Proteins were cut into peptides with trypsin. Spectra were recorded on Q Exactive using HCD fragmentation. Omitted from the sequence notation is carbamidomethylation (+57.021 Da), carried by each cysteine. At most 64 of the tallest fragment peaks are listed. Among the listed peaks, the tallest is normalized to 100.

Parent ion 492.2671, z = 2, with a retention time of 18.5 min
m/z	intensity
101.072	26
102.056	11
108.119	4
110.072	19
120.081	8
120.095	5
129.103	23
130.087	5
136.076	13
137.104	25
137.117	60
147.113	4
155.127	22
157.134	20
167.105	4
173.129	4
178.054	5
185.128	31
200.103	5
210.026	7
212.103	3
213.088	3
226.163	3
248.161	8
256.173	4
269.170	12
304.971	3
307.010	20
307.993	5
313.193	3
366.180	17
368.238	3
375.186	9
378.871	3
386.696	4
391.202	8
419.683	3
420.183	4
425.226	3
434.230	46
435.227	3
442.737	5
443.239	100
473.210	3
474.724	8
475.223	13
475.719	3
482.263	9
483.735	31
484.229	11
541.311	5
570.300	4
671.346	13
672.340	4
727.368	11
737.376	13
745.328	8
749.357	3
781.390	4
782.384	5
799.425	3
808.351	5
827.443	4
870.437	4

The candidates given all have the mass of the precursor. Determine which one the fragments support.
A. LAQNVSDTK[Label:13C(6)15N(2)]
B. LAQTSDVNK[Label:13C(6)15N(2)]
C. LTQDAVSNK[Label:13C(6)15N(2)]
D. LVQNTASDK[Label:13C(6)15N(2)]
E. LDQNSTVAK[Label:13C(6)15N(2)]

B

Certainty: 99%
Fragment annotation:
101.07	immonium Q
137.12	y1-H2O+
155.13	y1+
157.13	a2+
185.13	b2+
269.17	y2+
368.24	y3+
391.20	y7-H2O++
570.30	y5+
671.35	y6+
781.39	y7-H2O+
782.38	y7-NH3+
870.44	y8+